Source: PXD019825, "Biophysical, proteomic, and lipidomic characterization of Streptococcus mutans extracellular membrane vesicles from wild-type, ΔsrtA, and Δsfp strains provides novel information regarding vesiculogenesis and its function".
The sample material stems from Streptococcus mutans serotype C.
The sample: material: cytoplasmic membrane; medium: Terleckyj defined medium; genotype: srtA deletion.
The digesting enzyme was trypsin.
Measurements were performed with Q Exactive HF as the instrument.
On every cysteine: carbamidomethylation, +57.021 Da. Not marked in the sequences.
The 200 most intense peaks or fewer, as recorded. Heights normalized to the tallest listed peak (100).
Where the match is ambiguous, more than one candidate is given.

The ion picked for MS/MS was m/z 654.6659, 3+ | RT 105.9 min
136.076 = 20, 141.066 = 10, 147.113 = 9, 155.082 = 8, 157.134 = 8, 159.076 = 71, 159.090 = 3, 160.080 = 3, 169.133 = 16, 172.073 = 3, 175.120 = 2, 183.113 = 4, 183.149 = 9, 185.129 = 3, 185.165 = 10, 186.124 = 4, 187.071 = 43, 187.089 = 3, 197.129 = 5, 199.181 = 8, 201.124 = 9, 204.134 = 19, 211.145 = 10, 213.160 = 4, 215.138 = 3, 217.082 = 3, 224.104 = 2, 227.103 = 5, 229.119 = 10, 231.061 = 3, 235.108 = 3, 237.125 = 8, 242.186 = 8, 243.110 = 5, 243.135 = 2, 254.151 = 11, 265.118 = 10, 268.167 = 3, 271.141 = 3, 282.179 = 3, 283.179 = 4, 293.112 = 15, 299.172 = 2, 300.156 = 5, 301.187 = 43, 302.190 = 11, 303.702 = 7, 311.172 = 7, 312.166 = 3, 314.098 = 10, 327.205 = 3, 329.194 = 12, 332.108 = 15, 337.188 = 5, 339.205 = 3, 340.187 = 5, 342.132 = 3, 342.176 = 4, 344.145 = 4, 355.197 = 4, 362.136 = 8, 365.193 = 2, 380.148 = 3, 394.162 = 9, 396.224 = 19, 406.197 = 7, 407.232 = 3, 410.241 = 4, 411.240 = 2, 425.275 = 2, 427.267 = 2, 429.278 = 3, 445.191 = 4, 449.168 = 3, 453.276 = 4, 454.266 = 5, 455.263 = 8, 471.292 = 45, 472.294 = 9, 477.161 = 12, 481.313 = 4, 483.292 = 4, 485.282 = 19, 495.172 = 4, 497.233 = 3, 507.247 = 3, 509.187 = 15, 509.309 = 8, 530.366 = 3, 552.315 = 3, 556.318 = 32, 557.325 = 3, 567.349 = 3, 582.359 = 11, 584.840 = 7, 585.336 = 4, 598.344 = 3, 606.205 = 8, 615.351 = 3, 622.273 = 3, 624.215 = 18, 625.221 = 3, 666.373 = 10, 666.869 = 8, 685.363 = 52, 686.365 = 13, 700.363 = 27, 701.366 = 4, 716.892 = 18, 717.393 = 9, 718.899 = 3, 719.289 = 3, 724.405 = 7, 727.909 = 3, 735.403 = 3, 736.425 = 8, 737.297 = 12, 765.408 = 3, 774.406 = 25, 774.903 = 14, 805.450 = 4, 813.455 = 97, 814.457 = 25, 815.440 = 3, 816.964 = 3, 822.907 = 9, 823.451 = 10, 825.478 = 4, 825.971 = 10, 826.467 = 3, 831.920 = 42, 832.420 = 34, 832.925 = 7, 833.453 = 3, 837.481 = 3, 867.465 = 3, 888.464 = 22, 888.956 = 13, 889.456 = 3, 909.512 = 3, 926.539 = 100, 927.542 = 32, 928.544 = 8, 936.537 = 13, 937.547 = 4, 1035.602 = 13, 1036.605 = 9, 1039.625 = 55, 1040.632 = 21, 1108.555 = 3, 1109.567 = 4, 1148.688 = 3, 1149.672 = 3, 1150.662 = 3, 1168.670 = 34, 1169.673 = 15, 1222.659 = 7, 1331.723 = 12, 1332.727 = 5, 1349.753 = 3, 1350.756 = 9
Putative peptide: DALDDTYEIIKEAGVGPR, 99%
Precursor error: +0.9 ppm
Bond coverage: 14 of 17
Source protein: TatD family hydrolase (IGS65_006160, A0AAX1K0P8)
Position in protein: 133-150
Organism: Streptococcus mutans
Measured neutral mass: 1960.976 Da
Residues the ladder does not order: D1-A2, G14-V15, G16-P17
Peak identities:
136.076	immonium Y
155.082	int GP
157.134	int AL-CO
159.076	a2
160.080	a2 isotope
175.120	y1
185.129	int AL
187.071	b2
201.124	int LD-CO
215.138	int EI-CO
217.082	int DT
229.119	int LD
231.061	int DD
237.125	int TY-CO
242.186	int IK
243.135	int EI
254.151	int VGP
265.118	int TY
293.112	int YE
300.156	b3
311.172	int GVGP
312.166	y3-NH3
314.098	int DDT-H2O
329.194	y3
332.108	int DDT
344.145	int LDD
362.136	int DTY-H2O
380.148	int DTY
394.162	int TYE
406.197	int YEI
407.232	y8²⁺
445.191	int LDDT
455.263	y9-NH3²⁺
485.282	y5
495.172	int DDTY
507.247	int TYEI
509.187	int DTYE
556.318	y6
557.325	y6 isotope
584.840	y11²⁺
585.336	y11²⁺ isotope
666.373	y12²⁺
666.869	y12²⁺ isotope
685.363	y7
686.365	y7 isotope
716.892	y13²⁺
717.393	y13²⁺ isotope
765.408	y14-H2O²⁺
774.406	y14²⁺
774.903	y14²⁺ isotope
813.455	y8
814.457	y8 isotope
822.907	y15-H2O²⁺
831.920	y15²⁺
832.420	y15²⁺ isotope
832.925	y15²⁺ 2nd isotope
888.464	y16²⁺
909.512	y9-NH3
926.539	y9
927.542	y9 isotope
928.544	y9 2nd isotope
1039.625	y10
1040.632	y10 isotope
1150.662	y11-H2O
1168.670	y11
1169.673	y11 isotope
1331.723	y12
1332.727	y12 isotope
Apparently also in the isolation window: VGNALPLANIPVGTFIHNIELKPGK (4+, m/z 653.88): y1 147.113, y2 204.134, b3 271.141, y3 301.187, b4 342.176, b6 552.315